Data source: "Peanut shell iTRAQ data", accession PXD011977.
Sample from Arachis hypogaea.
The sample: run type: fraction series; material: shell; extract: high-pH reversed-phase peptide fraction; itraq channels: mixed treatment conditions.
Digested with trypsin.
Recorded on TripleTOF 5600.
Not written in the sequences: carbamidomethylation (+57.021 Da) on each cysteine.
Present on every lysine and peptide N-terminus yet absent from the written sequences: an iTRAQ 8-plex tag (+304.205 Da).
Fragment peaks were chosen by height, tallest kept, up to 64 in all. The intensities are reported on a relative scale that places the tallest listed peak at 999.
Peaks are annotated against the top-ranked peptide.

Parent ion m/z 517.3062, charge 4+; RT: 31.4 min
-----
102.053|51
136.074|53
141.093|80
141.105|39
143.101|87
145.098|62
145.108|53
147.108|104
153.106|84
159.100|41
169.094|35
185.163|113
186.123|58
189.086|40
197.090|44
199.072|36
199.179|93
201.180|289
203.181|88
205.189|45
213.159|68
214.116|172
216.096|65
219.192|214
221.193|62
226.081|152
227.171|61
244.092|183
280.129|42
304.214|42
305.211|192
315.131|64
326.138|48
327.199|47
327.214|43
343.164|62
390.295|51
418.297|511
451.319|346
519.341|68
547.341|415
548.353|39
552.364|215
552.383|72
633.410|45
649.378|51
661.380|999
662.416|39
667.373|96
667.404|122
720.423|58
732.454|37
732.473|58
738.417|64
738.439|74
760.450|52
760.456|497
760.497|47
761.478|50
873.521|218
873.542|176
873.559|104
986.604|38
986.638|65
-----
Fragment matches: y_1 +K (451.319) | y_2 +T (552.364) | y_3 +D (667.404) | y_4 +A (738.439) | b_1 +L (418.297) | b_2 +E (547.341) | b_3 +N (661.380) | b_4 +V (760.450) | b_5 +L (873.542) | b_6 +I (986.604) | y_3-H2O (649.378) | y_4-H2O (720.423) | a_1 (390.295) | a_2 (519.341) | a_4 (732.454) | internal VL-CO (185.163) | internal VL (213.159) | internal EN-H2O (226.081) | internal EN (244.092) | internal NEA (315.131) | internal ENV (343.164) | tag ion (305.211)
Likeliest peptide: LENVLIVNEADTK, probability 0.99
Mods: only the fixed ones | Formula: C77[13C]14H156N22[15N]2O29 | Calculated mass: 2065.1880 Da | Explained intensity: 53% | Bond coverage: 10 of 12 | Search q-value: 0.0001 | Order taken from the database: V7-E9